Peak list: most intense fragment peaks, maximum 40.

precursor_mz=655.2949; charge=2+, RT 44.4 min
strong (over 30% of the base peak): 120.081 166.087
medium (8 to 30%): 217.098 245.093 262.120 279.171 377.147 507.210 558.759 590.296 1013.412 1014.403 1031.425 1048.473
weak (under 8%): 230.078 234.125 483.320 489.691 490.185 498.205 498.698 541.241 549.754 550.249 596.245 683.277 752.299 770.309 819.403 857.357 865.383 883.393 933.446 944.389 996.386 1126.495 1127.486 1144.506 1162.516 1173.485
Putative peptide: FNN(+0.98)NTQHSSLF (0.99)
Mods: deamidation on N3 | Molecular formula: C57H80N16O20 | Mass error: +1.3 ppm | Share of listed intensity explained: 75% | Bonds covered: 9 of 10 | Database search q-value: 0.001 | Protein match: Kininogen-1 (KNG1, P01042) | Location: 167-177 | Species: Homo sapiens | Residues the ladder does not order: T5-Q6
What each peak is: 120.081 Imm-F; 166.087 y1; 230.078 internal NN(+0.98); 234.125 a2; 245.093 b2-NH3; 262.120 b2; 279.171 y2; 377.147 b3; 507.210 b9-H2O²⁺; 590.296 y5; 819.403 y7; 857.357 b7; 933.446 y8; 944.389 b8; 1013.412 b9-H2O; 1014.403 b9-NH3; 1031.425 b9; 1048.473 y9; 1126.495 b10-H2O; 1127.486 b10-NH3; 1144.506 b10; 1162.516 y10

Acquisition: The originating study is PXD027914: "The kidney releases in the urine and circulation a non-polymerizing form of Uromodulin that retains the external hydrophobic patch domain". Organism(s): Homo sapiens. The digest was prepared with chymotrypsin. Dissociation method: HCD.